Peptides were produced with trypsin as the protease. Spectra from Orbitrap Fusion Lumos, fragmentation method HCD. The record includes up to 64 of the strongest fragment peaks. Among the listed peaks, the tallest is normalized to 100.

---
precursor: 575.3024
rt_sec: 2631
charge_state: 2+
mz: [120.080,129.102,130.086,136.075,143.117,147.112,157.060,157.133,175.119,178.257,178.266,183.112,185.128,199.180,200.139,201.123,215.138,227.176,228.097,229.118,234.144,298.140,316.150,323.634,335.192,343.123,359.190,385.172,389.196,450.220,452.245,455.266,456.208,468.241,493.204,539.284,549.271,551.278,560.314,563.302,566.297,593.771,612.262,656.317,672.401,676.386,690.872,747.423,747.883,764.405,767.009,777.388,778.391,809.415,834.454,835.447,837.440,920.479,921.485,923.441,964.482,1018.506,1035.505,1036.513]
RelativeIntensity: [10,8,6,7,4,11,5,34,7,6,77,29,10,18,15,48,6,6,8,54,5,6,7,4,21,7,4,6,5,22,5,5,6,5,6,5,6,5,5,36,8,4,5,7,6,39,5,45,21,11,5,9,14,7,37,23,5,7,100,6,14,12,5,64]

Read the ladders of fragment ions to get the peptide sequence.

The precursor m/z of 575.3024 at charge 2+ translates to a neutral mass of 1148.590 Da.

The y series is read from the C-terminus and starts from water plus a proton (19.018):
y1 147.112: +128.094 = K
y2 234.144: +87.032 = S
y3 335.192: +101.048 = T
y4 450.220: +115.028 = D
y5 563.302: +113.082 = L/I
y6 676.386: +113.084 = L/I
y7 747.423: +71.037 = A
y8 834.454: +87.031 = S
y9 921.485: +87.031 = S
y10 1036.513: +115.028 = D
From the last y ion to the intact peptide (MH+): 113.08 = L/I

The b series is read from the N-terminus and starts from a proton (1.007):
b2 229.118: +228.111 = possibly D + L/I, or E + V, or M + P (order not shown)
b3 316.150: +87.032 = S

LDSSALLDTSK, calculated mass 1148.592 Da, is the peptide that was matched. The steps do not tell L from I, so the letters chosen there are not shown by the ladders.

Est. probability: 99%
Peak identities: y1 at 147.112, y2 at 234.144, y3 at 335.192, y4 at 450.220, y5 at 563.302, y6 at 676.386, y7 at 747.423, y8 at 834.454, y9 at 921.485, y10 at 1036.513, b2 at 229.118, b3 at 316.150, y1-H2O at 129.102, y1-NH3 at 130.086, y9-H2O^2 at 452.245, y10-H2O at 1018.506, b3-H2O at 298.140, b4-H2O at 385.172, b5-H2O at 456.208, a2 at 201.123, precursor-H2O^2 at 566.297, int AL-CO at 157.133, int AL at 185.128, int LL-CO at 199.180, int LL at 227.176, int SSAL at 359.190